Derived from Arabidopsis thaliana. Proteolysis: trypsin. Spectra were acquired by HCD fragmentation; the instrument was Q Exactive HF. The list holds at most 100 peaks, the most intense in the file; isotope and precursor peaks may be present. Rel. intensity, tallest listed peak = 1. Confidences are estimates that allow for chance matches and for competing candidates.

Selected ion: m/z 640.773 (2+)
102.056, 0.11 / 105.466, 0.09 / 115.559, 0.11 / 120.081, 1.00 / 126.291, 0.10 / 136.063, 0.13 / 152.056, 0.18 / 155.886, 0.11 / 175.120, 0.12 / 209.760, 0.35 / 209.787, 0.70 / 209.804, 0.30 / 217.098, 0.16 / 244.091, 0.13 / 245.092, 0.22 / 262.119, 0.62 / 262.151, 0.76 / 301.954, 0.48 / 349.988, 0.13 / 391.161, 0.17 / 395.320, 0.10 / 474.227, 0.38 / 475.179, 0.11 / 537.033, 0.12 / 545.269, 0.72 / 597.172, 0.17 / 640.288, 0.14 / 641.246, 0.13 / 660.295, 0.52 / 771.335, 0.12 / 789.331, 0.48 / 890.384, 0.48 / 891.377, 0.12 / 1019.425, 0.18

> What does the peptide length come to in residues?
11 residues.

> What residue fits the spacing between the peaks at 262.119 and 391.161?
The two peaks differ by 129.042; this matches glutamate (E), residue mass 129.043.

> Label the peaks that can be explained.
120.081,F immonium
262.151,y2
545.269,y5
262.119,b2
660.295,y6
789.331,y7
890.384,y8
474.227,y4
245.092,b2-NH3
1019.425,y9
391.161,b3
244.091,NE internal
175.120,y1
771.335,y7-H2O
475.179,b4-NH3
102.056,E immonium

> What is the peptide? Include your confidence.
FNETEDAPDSR [99%]

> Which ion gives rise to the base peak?
The m/z 120.081 peak is F immonium, meaning the immonium ion of phenylalanine.

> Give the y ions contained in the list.
y1, y2, y4, y5, y6, y7, y8 and y9.

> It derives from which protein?
Nuclear pore complex protein NUP88 (NUP88, Q9FFK6), residues 5 to 15; it is shared, with other genes numbering 3.